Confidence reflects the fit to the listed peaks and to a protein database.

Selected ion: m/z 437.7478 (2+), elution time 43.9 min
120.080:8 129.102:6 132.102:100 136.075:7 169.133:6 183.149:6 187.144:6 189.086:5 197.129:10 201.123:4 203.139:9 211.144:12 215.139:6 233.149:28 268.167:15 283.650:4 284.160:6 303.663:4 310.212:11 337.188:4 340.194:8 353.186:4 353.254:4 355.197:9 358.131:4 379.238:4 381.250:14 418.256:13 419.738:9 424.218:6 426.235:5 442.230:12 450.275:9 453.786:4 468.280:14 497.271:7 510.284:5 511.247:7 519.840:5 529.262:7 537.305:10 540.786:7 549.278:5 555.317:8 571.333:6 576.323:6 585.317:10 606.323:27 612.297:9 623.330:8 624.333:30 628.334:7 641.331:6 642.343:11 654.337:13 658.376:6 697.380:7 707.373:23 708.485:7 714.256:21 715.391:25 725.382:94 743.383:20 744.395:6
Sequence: PVASSSTLL
Posterior probability: 75%
Other candidates: LPVASSSTL 10%
More than one sequence is compatible with the scan.
Assigned peaks, taking the likeliest candidate: y1 at 132.10 | b2 at 197.13 | b3 at 268.17 | b4 at 355.20 | b5 at 442.23 | b6 at 529.26 | b8 at 743.38 | b4-H2O at 337.19 | b5-H2O at 424.22 | b6-H2O at 511.25 | b7-H2O at 612.30 | b8-H2O at 725.38 | a2 at 169.13

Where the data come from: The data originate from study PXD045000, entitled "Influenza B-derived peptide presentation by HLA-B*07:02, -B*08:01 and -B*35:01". The sample derives from Homo sapiens. Conditions of this sample: strain: C1R.B*07:02; material: B-lymphoblastoid cells; genotype: transfected with HLA-B*07:02; treatment: uninfected; extract: HLA class I peptides immunopurified with W6/32 antibody; fraction: pool 3. These peptides were analyzed without prior protease digestion. MS instrument: Q Exactive.